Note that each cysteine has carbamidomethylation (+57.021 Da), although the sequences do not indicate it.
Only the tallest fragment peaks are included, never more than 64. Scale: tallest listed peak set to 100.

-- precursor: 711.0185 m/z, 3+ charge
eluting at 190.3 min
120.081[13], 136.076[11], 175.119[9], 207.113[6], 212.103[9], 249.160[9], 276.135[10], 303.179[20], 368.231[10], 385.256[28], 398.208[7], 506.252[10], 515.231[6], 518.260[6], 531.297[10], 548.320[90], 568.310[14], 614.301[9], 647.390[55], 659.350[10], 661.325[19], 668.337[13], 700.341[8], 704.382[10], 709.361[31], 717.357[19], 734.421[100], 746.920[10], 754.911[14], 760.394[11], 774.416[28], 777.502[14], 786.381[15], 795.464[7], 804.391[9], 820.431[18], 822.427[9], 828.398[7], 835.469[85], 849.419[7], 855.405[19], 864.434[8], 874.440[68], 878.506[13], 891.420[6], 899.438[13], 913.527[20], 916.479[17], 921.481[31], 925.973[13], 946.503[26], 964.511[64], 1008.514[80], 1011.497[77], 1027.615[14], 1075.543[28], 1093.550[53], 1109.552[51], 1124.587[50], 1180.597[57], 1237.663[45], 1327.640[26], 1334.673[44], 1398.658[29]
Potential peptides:
1. FAGLEAGASSFEETSVYPLR [99%]
Mods: none | Molecular formula: C96H143N23O32 | Theoretical neutral mass: 2130.0269 Da | Error: +3.2 ppm | Share of listed intensity explained: 40% | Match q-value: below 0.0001 | Protein: Brf1p family coiled coil protein (BN1205_023200, B9PGI8) | Residues: 168-187 | Taxon: Toxoplasma gondii | Measured neutral mass: 2130.034 Da | Residues the ladder does not order: F1-G3, L4-E5, A6-A8, P18-L19
Labelled peaks: [(734.421, "y6"), (548.320, "y4"), (835.469, "y7"), (964.511, "y8"), (647.390, "y5"), (1093.550, "y9"), (385.256, "y3"), (1075.543, "y9-H2O"), (946.503, "y8-H2O"), (717.357, "b8"), (786.381, "b9-H2O"), (120.081, "imm F"), (136.076, "imm Y"), (368.231, "y3-NH3"), (276.135, "b3"), (531.297, "y4-NH3"), (175.119, "y1"), (804.391, "b9"), (891.420, "b10"), (518.260, "b5")]

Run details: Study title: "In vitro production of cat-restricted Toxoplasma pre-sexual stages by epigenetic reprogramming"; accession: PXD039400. Species listed for the study: Homo sapiens and Toxoplasma gondii RH. Recorded for this sample: strain: RH AP2XII-1 mAID / AP2XI-2 mAID; material: infected human foreskin fibroblast cells; genotype: AP2XII-1 and AP2XI-2 conditional double knockdown (auxin-inducible degron); treatment: indole-3-acetic acid (AP2 depletion); time: 48 h; medium: DMEM with 10% fetal bovine serum. Proteins were subjected to digestion with trypsin. Mass spectrometer: Q Exactive HF.